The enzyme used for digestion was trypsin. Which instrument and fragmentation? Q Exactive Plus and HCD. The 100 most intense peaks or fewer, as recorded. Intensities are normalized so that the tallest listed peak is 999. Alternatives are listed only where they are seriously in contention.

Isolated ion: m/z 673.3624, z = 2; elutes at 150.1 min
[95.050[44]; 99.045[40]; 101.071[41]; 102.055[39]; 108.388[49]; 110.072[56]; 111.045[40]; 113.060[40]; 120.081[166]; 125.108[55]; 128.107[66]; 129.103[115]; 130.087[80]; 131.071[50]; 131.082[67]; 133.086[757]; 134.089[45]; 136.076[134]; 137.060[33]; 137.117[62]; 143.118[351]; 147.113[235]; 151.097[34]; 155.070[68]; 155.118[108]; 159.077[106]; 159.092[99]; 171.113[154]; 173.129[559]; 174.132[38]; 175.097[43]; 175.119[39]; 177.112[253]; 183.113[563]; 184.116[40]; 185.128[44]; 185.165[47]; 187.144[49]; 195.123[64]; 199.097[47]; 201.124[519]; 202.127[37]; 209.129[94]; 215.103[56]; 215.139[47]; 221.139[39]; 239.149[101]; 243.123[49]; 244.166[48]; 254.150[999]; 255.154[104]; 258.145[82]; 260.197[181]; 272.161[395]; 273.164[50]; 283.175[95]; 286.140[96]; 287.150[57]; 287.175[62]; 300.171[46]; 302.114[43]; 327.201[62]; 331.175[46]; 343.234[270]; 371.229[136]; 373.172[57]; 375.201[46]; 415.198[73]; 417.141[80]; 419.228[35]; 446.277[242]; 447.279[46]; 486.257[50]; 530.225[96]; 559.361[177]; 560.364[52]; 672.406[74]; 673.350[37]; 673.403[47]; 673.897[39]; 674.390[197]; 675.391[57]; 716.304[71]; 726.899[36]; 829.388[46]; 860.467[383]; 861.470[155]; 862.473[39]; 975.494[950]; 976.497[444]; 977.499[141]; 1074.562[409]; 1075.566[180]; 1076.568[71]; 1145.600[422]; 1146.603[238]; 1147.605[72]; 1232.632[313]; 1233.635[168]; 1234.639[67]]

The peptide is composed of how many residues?
Residue count: 11.

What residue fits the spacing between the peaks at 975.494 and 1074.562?
The distance between the peaks is 99.068, which fits the residue mass of valine (V), 99.068.

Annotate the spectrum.
147.113 y1
260.197 y2
446.277 y3
559.361 y4
860.467 y6
975.494 y7
1074.562 y8
1145.600 y9
1232.632 y10
201.124 b2
272.161 b3
371.229 b4
486.257 b5
129.103 y1-H2O
130.087 y1-NH3
183.113 b2-H2O
254.150 b3-H2O
173.129 a2
244.166 a3
343.234 a4
131.082 internal SA-CO
143.118 internal AV-CO
159.077 internal SA
171.113 internal AV
215.103 internal VD
258.145 internal SAV
286.140 internal AVD
300.171 internal LW
302.114 internal DW
373.172 internal SAVD
415.198 internal WDL
417.141 internal DWD
530.225 internal DWDL
159.092 imm. W
174.132 a2 M+1
184.116 b2-H2O M+1
202.127 b2 M+1
255.154 b3-H2O M+1
273.164 b3 M+1
447.279 y3 M+1
560.364 y4 M+1
861.470 y6 M+1
862.473 y6 M+2
976.497 y7 M+1
977.499 y7 M+2
1075.566 y8 M+1
1076.568 y8 M+2
1146.603 y9 M+1
1147.605 y9 M+2
1233.635 y10 M+1
1234.639 y10 M+2

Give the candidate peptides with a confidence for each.
LSAVDWDLWLK
Estimated probability: 0.99

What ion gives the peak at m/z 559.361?
You are looking at y4 at m/z 559.361, which corresponds to the last 4 residues (LWLK), charge 1+.